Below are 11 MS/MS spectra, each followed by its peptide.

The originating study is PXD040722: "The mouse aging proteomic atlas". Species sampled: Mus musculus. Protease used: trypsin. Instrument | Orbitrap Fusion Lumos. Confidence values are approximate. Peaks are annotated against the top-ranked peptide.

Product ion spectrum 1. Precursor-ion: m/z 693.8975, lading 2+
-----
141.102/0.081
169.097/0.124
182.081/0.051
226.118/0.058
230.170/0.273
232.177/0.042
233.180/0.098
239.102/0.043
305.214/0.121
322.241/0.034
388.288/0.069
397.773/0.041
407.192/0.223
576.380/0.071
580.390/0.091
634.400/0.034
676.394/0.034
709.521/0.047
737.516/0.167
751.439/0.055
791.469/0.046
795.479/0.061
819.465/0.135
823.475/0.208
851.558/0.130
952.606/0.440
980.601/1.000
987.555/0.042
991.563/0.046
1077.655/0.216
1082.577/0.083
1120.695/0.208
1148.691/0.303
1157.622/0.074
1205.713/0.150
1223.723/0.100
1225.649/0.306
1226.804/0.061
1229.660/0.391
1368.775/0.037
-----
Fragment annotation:
182.081: y1 +Y
239.102: y2 +G
407.192: y4 +PA
737.516: b1 +[TMTpro]-K[TMTpro]
851.558: b3 +GG
980.601: b4 +E
1077.655: b5 +P
1148.691: b6 +A
1205.713: b7 +G
709.521: a1
952.606: a4
1120.695: a6
141.102: int. PA-CO
169.097: int. PA
226.118: int. PAG
305.214: cleaved tag
Rank 1: [TMTpro]-K[TMTpro]GGEPAGY
Confidence in the match: 99%

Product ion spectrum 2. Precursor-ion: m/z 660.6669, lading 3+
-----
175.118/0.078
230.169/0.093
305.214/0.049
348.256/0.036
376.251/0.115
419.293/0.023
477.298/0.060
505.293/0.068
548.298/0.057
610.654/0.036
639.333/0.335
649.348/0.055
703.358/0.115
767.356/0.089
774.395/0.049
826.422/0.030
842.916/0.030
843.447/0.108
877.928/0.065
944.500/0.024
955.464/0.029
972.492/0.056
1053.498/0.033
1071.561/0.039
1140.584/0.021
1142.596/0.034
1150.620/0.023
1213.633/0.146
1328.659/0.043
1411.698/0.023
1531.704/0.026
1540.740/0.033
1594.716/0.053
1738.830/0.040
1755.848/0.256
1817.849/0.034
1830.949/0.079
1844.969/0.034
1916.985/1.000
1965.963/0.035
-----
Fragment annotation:
175.118: y1 +R
843.447: y4 +SC[+45.9877]K[+304.2071]
972.492: y5 +E
1071.561: y6 +V
1142.596: y7 +A
1213.633: y8 +A
1328.659: y9 +D
376.251: b1 +[+304.2071]-A
505.293: b2 +E
767.356: b4 +M[+15.9949]D
826.422: y4-NH3
955.464: y5-NH3
1411.698: y10-CH4SO
1540.740: y11-CH4SO
703.358: b4-CH4SO
774.395: b5-CH4SO
944.500: b7-CH4SO
348.256: a1
477.298: a2
639.333: precursor-CH4SO(3+)
305.214: cleaved tag
Rank 1: [+304.2071]-AEM[+15.9949]DAAVESC[+45.9877]K[+304.2071]R
Confidence in the match: 90%

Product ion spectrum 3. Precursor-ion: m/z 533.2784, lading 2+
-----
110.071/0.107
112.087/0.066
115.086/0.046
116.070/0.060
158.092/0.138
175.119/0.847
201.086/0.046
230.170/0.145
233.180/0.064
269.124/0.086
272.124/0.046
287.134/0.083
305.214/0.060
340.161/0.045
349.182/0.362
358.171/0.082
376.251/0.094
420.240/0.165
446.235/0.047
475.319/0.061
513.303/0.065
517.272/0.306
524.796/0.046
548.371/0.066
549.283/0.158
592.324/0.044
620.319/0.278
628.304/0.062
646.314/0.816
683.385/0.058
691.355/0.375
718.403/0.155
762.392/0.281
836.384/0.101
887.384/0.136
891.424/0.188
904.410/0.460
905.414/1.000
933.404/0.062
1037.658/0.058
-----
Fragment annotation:
175.119: y1 +R
446.235: y4 +AAE
517.272: y5 +A
646.314: y6 +E
420.240: b1 +[TMTpro]-D
549.283: b2 +E
620.319: b3 +A
691.355: b4 +A
762.392: b5 +A
158.092: y1-NH3
287.134: y2-NH3
358.171: y3-NH3
628.304: y6-H2O
592.324: a3
201.086: int. EA
272.124: int. EAA
112.087: imm. R-NH3
305.214: cleaved tag
Rank 1: [TMTpro]-DEAAAER
Confidence in the match: 99%

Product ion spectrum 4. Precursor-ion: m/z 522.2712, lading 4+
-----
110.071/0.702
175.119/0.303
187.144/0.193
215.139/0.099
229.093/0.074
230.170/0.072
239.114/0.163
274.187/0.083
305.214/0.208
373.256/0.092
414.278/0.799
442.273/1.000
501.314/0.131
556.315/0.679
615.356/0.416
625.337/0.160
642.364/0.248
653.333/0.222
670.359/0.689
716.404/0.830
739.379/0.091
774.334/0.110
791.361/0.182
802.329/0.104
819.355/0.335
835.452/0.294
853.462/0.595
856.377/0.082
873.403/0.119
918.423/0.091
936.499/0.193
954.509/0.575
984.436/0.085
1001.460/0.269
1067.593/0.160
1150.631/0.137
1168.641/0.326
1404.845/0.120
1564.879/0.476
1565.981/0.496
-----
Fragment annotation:
175.119: y1 +R
274.187: y2 +V
373.256: y3 +V
501.314: y4 +Q
615.356: y5 +N
716.404: y6 +T
853.462: y7 +H
954.509: y8 +T
1067.593: y9 +L
1168.641: y10 +T
442.273: b1 +[+304.2071]-H
556.315: b2 +N
670.359: b3 +N
819.355: b4 +C[+45.9877]
918.423: b5 +V
835.452: y7-H2O
936.499: y8-H2O
1150.631: y10-H2O
653.333: b3-NH3
802.329: b4-NH3
1001.460: b6-H2O
414.278: a1
642.364: a3
791.361: a4
187.144: int. TL-CO
215.139: int. TL
229.093: int. NN
239.114: int. TH
110.071: imm. H
305.214: cleaved tag
Rank 1: [+304.2071]-HNNC[+45.9877]VTLTHTNQVVR
Confidence in the match: 90%

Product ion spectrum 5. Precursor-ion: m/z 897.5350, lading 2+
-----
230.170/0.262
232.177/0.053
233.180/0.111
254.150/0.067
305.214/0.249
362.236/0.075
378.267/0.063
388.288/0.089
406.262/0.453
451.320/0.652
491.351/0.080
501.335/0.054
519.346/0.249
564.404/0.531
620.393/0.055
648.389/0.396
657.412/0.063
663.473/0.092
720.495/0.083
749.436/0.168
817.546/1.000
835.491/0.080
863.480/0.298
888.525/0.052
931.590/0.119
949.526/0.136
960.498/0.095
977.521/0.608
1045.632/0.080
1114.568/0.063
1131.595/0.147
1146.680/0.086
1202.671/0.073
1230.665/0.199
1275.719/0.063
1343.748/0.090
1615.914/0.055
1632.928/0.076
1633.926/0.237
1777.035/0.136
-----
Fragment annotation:
451.320: y1 +K[TMTpro]
564.404: y2 +L
663.473: y3 +V
720.495: y4 +G
817.546: y5 +P
931.590: y6 +N
1045.632: y7 +N
1146.680: y8 +T
1275.719: y9 +E
406.262: b1 +[TMTpro]-T
519.346: b2 +I
648.389: b3 +E
749.436: b4 +T
863.480: b5 +N
977.521: b6 +N
1131.595: b8 +PG
1230.665: b9 +V
1343.748: b10 +L
501.335: b2-H2O
960.498: b6-NH3
1114.568: b8-NH3
378.267: a1
491.351: a2
620.393: a3
949.526: a6
1202.671: a9
888.525: precursor-H2O(2+)
254.150: int. PGV
305.214: cleaved tag
Rank 1: [TMTpro]-TIETNNPGVLK[TMTpro]
Confidence in the match: 99%

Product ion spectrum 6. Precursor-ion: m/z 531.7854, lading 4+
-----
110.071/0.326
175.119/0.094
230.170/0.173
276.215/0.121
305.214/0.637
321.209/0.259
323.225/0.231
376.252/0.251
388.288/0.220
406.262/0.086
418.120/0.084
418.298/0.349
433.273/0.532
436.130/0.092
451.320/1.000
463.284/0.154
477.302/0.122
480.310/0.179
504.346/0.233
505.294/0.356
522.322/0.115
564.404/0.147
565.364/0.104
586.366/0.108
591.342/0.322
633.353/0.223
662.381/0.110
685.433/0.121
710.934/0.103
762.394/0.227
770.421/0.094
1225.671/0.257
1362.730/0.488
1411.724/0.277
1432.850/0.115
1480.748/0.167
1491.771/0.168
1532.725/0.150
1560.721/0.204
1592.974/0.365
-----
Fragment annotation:
451.320: y1 +K[+304.2071]
564.404: y2 +L
770.421: y4 +GC[+45.9877]
1362.730: y9
1491.771: y10 +E
376.252: b1 +[+304.2071]-A
505.294: b2 +E
633.353: b3 +Q
762.394: b4 +E
1225.671: b8
1411.724: b10 +EG
1560.721: b11 +C[+45.9877]
477.302: a2
1532.725: a11
110.071: imm. H
305.214: cleaved tag
Rank 1: [+304.2071]-AEQEHGRLEGC[+45.9877]LK[+304.2071]
Confidence in the match: 90%

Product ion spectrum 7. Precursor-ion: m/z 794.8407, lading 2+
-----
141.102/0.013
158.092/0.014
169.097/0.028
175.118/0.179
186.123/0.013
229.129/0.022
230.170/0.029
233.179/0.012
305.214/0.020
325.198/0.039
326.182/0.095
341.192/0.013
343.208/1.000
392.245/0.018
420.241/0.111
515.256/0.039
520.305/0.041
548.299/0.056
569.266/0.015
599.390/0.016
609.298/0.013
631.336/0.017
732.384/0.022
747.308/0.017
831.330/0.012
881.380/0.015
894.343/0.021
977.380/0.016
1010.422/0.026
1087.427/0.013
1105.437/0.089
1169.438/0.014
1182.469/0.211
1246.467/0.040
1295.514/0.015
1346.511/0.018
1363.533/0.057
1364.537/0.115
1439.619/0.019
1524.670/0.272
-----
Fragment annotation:
175.118: y1 +R
343.208: y3 +PA
515.256: y5 +GD
894.343: y8 +TC[+45.9877]E
1169.438: y10 +QM[+15.9949]
420.241: b1 +[+304.2071]-D
548.299: b2 +Q
1246.467: b8
158.092: y1-NH3
229.129: y2-NH3
325.198: y3-H2O
326.182: y3-NH3
977.380: y9-CH4SO
1105.437: y10-CH4SO
631.336: b3-CH4SO
732.384: b4-CH4SO
881.380: b5-CH4SO
1010.422: b6-CH4SO
1182.469: b8-CH4SO
392.245: a1
520.305: a2
141.102: int. PA-CO
169.097: int. PA
305.214: cleaved tag
Rank 1: [+304.2071]-DQM[+15.9949]TC[+45.9877]EGDPAR
Confidence in the match: 90%

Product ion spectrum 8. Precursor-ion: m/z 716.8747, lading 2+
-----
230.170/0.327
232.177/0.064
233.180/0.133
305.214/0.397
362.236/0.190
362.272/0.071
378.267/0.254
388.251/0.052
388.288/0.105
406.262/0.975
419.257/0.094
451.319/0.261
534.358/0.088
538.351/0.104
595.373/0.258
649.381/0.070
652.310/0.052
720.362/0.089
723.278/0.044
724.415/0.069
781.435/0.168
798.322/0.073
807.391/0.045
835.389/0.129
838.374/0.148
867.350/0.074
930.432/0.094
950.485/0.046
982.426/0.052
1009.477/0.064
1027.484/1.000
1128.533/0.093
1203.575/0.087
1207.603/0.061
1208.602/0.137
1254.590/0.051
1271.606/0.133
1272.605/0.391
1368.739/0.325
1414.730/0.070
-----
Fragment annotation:
451.319: y1 +K[+304.2071]
538.351: y2 +S
595.373: y3 +G
724.415: y4 +E
781.435: y5 +G
930.432: y6 +C[+45.9877]
1027.484: y7 +P
406.262: b1 +[+304.2071]-T
652.310: b3 +PC[+45.9877]
838.374: b5 +GE
982.426: b7 +GS
1009.477: y7-H2O
378.267: a1
305.214: cleaved tag
Rank 1: [+304.2071]-TPC[+45.9877]GEGSK[+304.2071]
Confidence in the match: 90%

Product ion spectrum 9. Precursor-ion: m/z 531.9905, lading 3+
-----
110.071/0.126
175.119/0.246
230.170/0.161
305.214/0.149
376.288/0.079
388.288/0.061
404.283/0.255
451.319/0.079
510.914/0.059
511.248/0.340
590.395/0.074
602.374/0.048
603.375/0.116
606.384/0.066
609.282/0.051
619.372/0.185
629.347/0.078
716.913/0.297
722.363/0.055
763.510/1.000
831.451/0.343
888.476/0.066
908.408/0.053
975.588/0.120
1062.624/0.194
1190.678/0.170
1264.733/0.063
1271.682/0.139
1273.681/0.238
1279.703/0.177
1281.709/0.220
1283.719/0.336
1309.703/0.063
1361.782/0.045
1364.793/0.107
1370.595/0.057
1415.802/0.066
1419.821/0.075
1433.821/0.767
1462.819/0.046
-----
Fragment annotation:
175.119: y1 +R
763.510: y4 +GVK[TMTpro]
975.588: y6 +PD
1062.624: y7 +S
1190.678: y8 +Q
404.283: b1 +[TMTpro]-V
619.372: b3 +QS
831.451: b5 +PD
888.476: b6 +G
590.395: y2-NH3
376.288: a1
305.214: cleaved tag
Rank 1: [TMTpro]-VQSPDGVK[TMTpro]R
Confidence in the match: 99%

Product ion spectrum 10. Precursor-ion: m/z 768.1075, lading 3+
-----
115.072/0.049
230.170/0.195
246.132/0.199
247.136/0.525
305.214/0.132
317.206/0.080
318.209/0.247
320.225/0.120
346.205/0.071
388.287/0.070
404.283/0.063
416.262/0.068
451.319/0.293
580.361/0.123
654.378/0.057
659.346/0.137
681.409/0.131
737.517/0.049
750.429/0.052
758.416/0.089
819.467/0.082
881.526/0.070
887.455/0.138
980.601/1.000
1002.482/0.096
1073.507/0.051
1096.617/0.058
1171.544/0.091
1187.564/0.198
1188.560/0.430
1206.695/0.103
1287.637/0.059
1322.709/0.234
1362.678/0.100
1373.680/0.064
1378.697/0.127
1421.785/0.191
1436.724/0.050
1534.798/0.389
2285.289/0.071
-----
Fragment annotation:
451.319: y1 +K[TMTpro]
580.361: y2 +E
681.409: y3 +T
881.526: y5 +LS
1096.617: y7 +TN
1322.709: y9 +PE
737.517: b1 +[TMTpro]-K[TMTpro]
980.601: b3 +QD
1206.695: b5 +PE
654.378: b6(2+) +T
1421.785: b7 +N
750.429: y4-H2O
305.214: cleaved tag
Rank 1: [TMTpro]-K[TMTpro]QDPETNLSTEK[TMTpro]
Confidence in the match: 99%

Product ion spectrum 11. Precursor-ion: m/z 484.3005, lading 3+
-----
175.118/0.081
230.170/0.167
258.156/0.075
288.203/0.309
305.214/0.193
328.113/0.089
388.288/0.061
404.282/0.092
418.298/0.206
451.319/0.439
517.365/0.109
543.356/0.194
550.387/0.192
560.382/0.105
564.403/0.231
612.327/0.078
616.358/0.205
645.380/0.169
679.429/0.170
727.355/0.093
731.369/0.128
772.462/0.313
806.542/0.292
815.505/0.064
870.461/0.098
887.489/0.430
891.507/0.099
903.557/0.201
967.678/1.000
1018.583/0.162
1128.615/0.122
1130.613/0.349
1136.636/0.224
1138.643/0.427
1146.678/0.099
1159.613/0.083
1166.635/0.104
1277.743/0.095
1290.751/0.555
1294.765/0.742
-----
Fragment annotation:
451.319: y1 +K[TMTpro]
564.403: y2 +L
679.429: y3 +D
891.507: y5 +PD
404.282: b1 +[TMTpro]-V
560.382: b2 +R
772.462: b4 +PD
887.489: b5 +D
543.356: b2-NH3
870.461: b5-NH3
328.113: int. PDD
305.214: cleaved tag
Rank 1: [TMTpro]-VRPDDLK[TMTpro]
Confidence in the match: 99%